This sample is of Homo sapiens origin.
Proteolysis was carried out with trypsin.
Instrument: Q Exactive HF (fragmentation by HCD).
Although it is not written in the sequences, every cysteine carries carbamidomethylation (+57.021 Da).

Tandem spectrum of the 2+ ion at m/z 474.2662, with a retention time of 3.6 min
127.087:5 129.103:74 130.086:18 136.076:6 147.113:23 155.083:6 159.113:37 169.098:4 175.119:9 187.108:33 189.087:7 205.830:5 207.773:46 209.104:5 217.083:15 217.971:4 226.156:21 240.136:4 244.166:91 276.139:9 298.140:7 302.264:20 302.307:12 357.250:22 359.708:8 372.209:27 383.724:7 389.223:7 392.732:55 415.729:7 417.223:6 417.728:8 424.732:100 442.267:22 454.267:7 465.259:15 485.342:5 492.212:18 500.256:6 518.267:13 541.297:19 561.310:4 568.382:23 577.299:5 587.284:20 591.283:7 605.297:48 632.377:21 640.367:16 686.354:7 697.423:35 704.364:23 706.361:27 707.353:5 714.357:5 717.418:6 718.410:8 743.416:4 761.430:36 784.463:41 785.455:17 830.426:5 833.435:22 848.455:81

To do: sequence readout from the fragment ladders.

Precursor (2+) at m/z 474.2662: neutral mass 946.518 Da.

Take water plus a proton (19.018) as the start and read the y series from the C-terminus:
y1 147.113: +128.095 = K
y2 244.166: +97.053 = P
y3 357.250: +113.084 = L/I
y4 485.342: +128.092 = K
y5 632.377: +147.035 = M(+15.99)
y6 761.430: +129.053 = E
y7 848.455: +87.025 = S
Final y -> MH+: 99.07 = V

Reading the b ions from the N-terminus, with a proton (1.007) as the start:
b2 187.108: +186.101 = tentatively S + V, order unknown
b 591.283: +404.175 = an unread stretch
b 704.364: +113.081 = L/I
Subtract the last b ion from the whole peptide (MH+, less water): 225.15 = tentatively K + P, order unknown

Answer: the peptide is VSEM[Oxidation]KLPK, with calculated mass 946.516 Da. Telling L from I takes more than these masses.

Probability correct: 99%
Peaks accounted for: 129.103 = y1-18; 130.086 = y1-17; 147.113 = y1; 159.113 = a2; 169.098 = b2-18; 187.108 = b2; 189.087 = int(SE-28); 217.083 = int(SE); 226.156 = y2-18; 244.166 = y2; 276.139 = int(M[Oxidation]K); 298.140 = b3-18; 357.250 = y3; 372.209 = y6-18^2; 389.223 = int(M[Oxidation]KL); 392.732 = y7-64^2; 415.729 = y7-18^2; 424.732 = y7^2; 442.267 = precursor-64^2; 465.259 = precursor-18^2; 485.342 = y4; 492.212 = int(SEM[Oxidation]K); 518.267 = int(EM[Oxidation]KL); 568.382 = y5-64; 591.283 = b5; 632.377 = y5; 640.367 = b6-64; 686.354 = b6-18; 697.423 = y6-64; 704.364 = b6; 743.416 = y6-18; 761.430 = y6; 848.455 = y7